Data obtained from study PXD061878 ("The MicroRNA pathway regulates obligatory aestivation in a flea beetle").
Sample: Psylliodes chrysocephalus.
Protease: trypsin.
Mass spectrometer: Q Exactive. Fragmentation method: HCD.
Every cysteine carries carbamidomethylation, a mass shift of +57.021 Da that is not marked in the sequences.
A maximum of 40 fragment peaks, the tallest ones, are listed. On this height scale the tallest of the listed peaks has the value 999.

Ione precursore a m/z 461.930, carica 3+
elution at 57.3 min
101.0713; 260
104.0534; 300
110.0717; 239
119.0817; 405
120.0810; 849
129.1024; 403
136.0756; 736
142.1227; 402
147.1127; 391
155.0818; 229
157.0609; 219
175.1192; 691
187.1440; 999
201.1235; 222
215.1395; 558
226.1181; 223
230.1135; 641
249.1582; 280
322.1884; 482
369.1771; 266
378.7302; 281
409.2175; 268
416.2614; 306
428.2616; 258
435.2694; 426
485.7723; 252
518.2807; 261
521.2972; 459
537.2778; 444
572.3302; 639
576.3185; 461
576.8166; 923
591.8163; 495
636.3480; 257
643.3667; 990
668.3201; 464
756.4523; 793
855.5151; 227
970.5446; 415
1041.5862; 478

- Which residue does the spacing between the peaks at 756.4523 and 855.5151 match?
  The gap equals 99.0628 and corresponds to valine (V), which has a residue mass of 99.0684.

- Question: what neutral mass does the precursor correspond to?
  The expression (m/z − 1.00728) × 3 evaluates to 1382.768 Da.

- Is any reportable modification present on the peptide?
  Modifications to report: none.

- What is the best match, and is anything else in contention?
    ITQADVLAHLFR (99%)

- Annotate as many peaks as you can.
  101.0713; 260 imm Q
104.0534; 300 unknown
110.0717; 239 imm H
119.0817; 405 unknown
120.0810; 849 imm F
129.1024; 403 unknown
136.0756; 736 unknown
142.1227; 402 unknown
147.1127; 391 unknown
155.0818; 229 unknown
157.0609; 219 unknown
175.1192; 691 y1
187.1440; 999 a2
201.1235; 222 unknown
215.1395; 558 b2
226.1181; 223 unknown
230.1135; 641 internal TQ
249.1582; 280 unknown
322.1884; 482 y2
369.1771; 266 unknown
378.7302; 281 y6 2+
409.2175; 268 unknown
416.2614; 306 unknown
428.2616; 258 y7 2+
435.2694; 426 y3
485.7723; 252 y8 2+
518.2807; 261 unknown
521.2972; 459 y9 2+
537.2778; 444 unknown
572.3302; 639 y4
576.3185; 461 y10-H2O 2+
576.8166; 923 y10-NH3 2+
591.8163; 495 unknown
636.3480; 257 unknown
643.3667; 990 y5
668.3201; 464 unknown
756.4523; 793 y6
855.5151; 227 y7
970.5446; 415 y8
1041.5862; 478 y9

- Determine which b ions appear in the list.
  b2.